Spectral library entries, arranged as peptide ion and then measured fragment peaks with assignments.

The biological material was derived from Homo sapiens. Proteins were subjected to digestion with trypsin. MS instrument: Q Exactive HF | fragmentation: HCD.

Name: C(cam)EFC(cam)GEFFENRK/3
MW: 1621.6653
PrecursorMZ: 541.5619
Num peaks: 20
120.0813 100 imm. F
123.6925 12
129.1020 30 y1-H2O
133.0427 18 a1
141.9970 16
176.0191 11
218.2483 52
262.0849 22 a2
267.1473 11
290.0795 15 b2
302.9537 44
308.1037 17 internal FC(cam)
475.7164 10
507.8048 10
546.2993 25 y4
593.7654 23 y9++
693.3692 20 y5
840.4331 23 y6
1026.4962 19 y8
1027.4829 14
Est. probability: 0.99

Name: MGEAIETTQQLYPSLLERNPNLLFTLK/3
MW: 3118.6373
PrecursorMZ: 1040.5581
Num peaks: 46
216.5351 38
216.5616 28
236.6028 9
258.1075 38 internal GEA
260.1970 16 y2
271.4135 9
298.5075 9
302.9441 48
318.1111 43 b3
361.2417 20 y3
362.0073 9
371.1924 10 internal GEAI
389.1485 73 b4
457.2078 11
474.2368 38 a5
502.2313 22 b5
508.3091 32 y4
603.2793 12
621.3903 14 y5
701.3415 10
869.4379 12
878.0088 73 y15++
945.5736 14 y8
959.5458 53 y16++
1016.0801 31 y17++
1072.0950 16
1080.1228 42 y18++
1104.5643 10
1135.6267 13 y19-NH3++
1137.1134 10
1144.1466 27 y19++
1194.6538 37 y20++
1227.1388 11
1236.6592 12 y21-NH3++
1245.1901 52 y21++
1245.6918 92 y21++ M+1
1246.6720 13
1292.6812 14
1300.6853 20 y22-H2O++
1301.2057 33 y22-NH3++
1309.7172 100 y22++
1366.2421 25 y23++
1402.7303 15
1495.2609 11
1755.0223 44 y15
1919.0682 17
Est. probability: 0.99